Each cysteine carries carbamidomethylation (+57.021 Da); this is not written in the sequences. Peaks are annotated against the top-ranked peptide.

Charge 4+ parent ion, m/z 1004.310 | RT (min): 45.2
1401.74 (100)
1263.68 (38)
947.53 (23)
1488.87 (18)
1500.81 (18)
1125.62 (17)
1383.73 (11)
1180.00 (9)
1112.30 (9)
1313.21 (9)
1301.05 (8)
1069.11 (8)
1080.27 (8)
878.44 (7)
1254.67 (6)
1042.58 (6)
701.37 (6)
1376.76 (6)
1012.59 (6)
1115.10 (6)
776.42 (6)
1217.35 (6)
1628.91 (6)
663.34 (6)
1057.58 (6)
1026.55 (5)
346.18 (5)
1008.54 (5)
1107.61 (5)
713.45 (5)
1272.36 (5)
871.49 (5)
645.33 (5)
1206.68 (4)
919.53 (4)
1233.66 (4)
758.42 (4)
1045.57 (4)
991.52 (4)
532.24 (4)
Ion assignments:
* 947.53 = y9
* 1233.66 = y12 +GTQ
* 1401.74 = y14 +PA
* 701.37 = y14²⁺
* 1500.81 = y15 +V
* 1628.91 = y16 +K
* 871.49 = y17²⁺ +L
* 1057.58 = y21²⁺
* 1115.10 = y22²⁺ +D
* 1263.68 = y25²⁺ +PTV
* 1313.21 = y26²⁺ +V
* 1042.58 = y31³⁺
* 1080.27 = y32³⁺ +L
* 1301.05 = y38³⁺
* 663.34 = b6
* 776.42 = b7 +I
* 1488.87 = b14
* 1383.73 = y14-H2O
* 1254.67 = y25-H2O²⁺
* 346.18 = b3-H2O
* 645.33 = b6-H2O
* 758.42 = b7-H2O
Suggested sequence: ISYIDAILGTTLKVPTVDGTVDLKVPAGTQPSTTLVMAK (0.90)
Calculated mass: 4013.2010 Da | Explained intensity: 73% | Backbone bonds with an ion: 14 of 38 | Stretches of unproven order: S2-A6, G9-K13, P15-V17, G19-D22, P26-A27, G28-Q30, P31-K39

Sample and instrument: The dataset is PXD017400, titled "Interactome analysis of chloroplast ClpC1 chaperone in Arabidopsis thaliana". The sample was taken from Arabidopsis thaliana. Conditions of this sample: material: rosette leaf, StrepTactin affinity eluate. Digestion protease: trypsin. Instrument: Q Exactive.